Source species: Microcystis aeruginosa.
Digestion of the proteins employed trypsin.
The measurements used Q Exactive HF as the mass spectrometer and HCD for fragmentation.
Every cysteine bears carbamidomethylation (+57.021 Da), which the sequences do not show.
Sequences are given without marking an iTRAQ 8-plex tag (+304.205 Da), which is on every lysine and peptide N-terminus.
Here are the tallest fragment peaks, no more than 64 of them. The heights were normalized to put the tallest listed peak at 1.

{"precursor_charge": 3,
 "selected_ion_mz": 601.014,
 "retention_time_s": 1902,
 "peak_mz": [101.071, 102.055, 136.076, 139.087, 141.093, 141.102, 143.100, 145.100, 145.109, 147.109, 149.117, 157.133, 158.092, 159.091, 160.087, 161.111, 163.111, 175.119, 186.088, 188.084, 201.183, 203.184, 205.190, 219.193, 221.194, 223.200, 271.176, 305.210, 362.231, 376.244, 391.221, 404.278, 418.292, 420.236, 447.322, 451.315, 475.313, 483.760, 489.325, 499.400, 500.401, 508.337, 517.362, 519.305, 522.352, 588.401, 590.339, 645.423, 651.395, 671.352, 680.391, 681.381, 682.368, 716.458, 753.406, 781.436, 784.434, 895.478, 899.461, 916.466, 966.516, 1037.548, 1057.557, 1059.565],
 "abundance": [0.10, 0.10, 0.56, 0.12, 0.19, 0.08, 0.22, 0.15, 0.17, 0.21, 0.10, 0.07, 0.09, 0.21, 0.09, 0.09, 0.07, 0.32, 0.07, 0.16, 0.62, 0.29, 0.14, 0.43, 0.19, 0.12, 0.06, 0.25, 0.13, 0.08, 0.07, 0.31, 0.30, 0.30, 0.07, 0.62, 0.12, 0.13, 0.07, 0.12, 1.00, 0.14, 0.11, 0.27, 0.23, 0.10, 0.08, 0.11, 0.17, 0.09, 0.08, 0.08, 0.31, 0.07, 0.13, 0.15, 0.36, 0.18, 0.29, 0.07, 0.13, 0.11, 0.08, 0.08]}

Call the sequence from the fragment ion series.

The precursor has m/z 601.014 and charge 3+, which gives a neutral mass of 1800.020 Da.

y ions read from the C-terminal end; the starting point is water plus a proton (19.018):
y1 451.315: +432.297 = K(+304.21)
y2 522.352: +71.037 = A
y3 651.395: +129.043 = E
From the final y ion to the full peptide (MH+): 1149.63 = a gap (residues unknown)

The b series goes from the N-terminus, and its starting value is a proton (1.007):
b1 404.278: +403.271 = V with the terminal +304.21
b2 519.305: +115.027 = a mass that would fit D
b3 682.368: +163.063 = Y
b4 781.436: +99.068 = V
b5 895.478: +114.042 = N
b6 966.516: +71.038 = A
b7 1037.548: +71.032 = A

From b 1037.548, y 651.395 and the neutral mass: 113.09 = L/I

Reading, N- to C-terminus: V<gap 115.027>YVNAALEAK (unresolved stretches are given as masses). L = Leu or Ile.

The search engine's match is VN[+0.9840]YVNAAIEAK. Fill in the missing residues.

N[+0.9840] weighs 115.027, for the gap of 115.027.
Peptide mass: 1800.024 Da (calculated).

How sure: 99%
Annotated peaks: 451.32 = y1 | 522.35 = y2 | 651.40 = y3 | 404.28 = b1 | 519.31 = b2 | 682.37 = b3 | 781.44 = b4 | 895.48 = b5 | 966.52 = b6 | 1037.55 = b7 | 102.06 = E immonium | 136.08 = Y immonium | 305.21 = intact tag